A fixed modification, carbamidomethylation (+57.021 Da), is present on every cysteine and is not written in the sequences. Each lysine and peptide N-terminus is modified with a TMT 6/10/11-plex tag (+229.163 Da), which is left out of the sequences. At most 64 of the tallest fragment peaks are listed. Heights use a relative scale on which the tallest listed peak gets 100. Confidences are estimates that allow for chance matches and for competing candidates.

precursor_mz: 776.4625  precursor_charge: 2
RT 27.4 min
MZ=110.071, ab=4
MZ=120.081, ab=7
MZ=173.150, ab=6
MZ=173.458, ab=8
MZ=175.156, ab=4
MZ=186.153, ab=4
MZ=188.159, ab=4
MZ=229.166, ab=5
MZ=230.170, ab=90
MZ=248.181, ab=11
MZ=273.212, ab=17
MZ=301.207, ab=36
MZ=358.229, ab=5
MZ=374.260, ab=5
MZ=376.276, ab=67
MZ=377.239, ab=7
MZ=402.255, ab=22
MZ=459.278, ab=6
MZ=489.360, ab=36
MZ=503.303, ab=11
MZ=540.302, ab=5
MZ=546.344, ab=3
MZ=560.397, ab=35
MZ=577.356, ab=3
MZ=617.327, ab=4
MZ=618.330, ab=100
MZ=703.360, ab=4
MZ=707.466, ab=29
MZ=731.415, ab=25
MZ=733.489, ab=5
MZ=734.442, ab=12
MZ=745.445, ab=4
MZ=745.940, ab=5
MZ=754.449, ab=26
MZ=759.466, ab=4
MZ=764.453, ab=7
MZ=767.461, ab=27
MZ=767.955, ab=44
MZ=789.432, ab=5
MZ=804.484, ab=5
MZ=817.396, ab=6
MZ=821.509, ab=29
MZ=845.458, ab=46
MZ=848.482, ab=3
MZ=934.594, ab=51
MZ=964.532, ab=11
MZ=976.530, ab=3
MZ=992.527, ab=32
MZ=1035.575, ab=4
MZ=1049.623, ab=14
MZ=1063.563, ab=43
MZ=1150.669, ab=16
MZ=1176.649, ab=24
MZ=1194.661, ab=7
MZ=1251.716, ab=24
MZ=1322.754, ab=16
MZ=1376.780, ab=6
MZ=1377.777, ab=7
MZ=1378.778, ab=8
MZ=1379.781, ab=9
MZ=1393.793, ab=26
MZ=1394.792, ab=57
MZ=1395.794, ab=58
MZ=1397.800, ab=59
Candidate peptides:
1. ATTDLNFALK [0.99]
Modifications: only the fixed ones
Calculated monoisotopic mass: 1550.9074 Da
Matched intensity: 67%
Backbone bonds with an ion: 9 of 9
Protein match: Equatorin (EQTN, Q9NQ60)
Location: 86-95
Protein's organism: Homo sapiens
Neutral mass: 1550.910 Da
Residues whose order the peaks leave open: none
Explained peaks:
Imm-F: 120.081
cleaved tag: 230.170
a1: 273.212
b1: 301.207
a2: 374.260
y1: 376.276
b2: 402.255
y2: 489.360
b3: 503.303
y3: 560.397
b4: 618.330
y4: 707.466
b5: 731.415
precursor-H2O^2: 767.461
precursor-NH3^2: 767.955
y5-NH3: 804.484
y5: 821.509
b6: 845.458
y6: 934.594
a7: 964.532
b7: 992.527
a8: 1035.575
y7: 1049.623
b8: 1063.563
y8: 1150.669
b9: 1176.649
y9: 1251.716

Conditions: The sample was sourced from Homo sapiens. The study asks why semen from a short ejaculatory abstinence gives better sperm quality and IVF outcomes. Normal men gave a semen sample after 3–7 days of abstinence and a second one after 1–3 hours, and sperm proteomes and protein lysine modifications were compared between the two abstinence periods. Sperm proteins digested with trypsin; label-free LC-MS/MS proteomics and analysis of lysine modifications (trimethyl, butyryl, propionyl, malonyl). Experimental condition: material: sperm from semen; clinical group: normal. Protease for the digest: trypsin. Spectra were acquired by HCD fragmentation; the instrument was Orbitrap Fusion.